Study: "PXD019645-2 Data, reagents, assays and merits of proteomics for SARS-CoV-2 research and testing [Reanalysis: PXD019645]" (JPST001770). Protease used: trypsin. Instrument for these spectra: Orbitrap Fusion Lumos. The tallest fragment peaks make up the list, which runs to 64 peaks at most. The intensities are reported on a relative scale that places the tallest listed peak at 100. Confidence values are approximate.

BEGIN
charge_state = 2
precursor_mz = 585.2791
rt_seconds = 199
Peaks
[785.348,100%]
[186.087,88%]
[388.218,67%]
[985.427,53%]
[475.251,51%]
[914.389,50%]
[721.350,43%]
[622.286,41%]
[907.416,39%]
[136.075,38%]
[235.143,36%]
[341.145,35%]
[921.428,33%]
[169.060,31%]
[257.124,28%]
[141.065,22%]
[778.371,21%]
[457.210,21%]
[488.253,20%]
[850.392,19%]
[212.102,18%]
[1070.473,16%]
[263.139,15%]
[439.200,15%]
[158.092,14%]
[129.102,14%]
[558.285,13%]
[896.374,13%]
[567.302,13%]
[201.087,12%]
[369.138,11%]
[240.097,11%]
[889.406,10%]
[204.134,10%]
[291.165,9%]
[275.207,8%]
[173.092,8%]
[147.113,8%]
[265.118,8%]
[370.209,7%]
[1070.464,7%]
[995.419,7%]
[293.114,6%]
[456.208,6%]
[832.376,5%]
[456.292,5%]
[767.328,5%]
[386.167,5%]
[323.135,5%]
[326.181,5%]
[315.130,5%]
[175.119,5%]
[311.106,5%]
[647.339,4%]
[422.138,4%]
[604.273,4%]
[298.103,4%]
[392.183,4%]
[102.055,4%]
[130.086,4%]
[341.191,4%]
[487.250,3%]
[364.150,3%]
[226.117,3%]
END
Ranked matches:
1) VYEMEQDKK 99%
Mods: none | Monoisotopic mass: 1168.5434 Da | Precursor error: +0.2 ppm | Matched intensity: 19% | Bond coverage: 6 of 8 | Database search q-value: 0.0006 | Measured neutral mass: 1168.544 Da | Order not shown by the fragments: E5-D7
Assigned peaks: immonium E (102.055) | y1-H2O (129.102) | y1-NH3 (130.086) | immonium Y (136.075) | y1 (147.113) | a2 (235.143) | b2 (263.139) | y2 (275.207) | b3 (392.183) | y5 (647.339) | y6 (778.371) | y7-H2O (889.406) | y7 (907.416) | y8 (1070.473)
Probable second peptide in the scan: ANAEYM[+15.9949]SPSGK, 2+, precursor 585.76. Ions: b2 (186.087) | y2 (204.134) | b3 (257.124) | y3 (291.165) | b4 (386.167) | y4 (388.218) | y5 (475.251) | y6 (622.286) | y7 (785.348) | y8 (914.389) | y9 (985.427)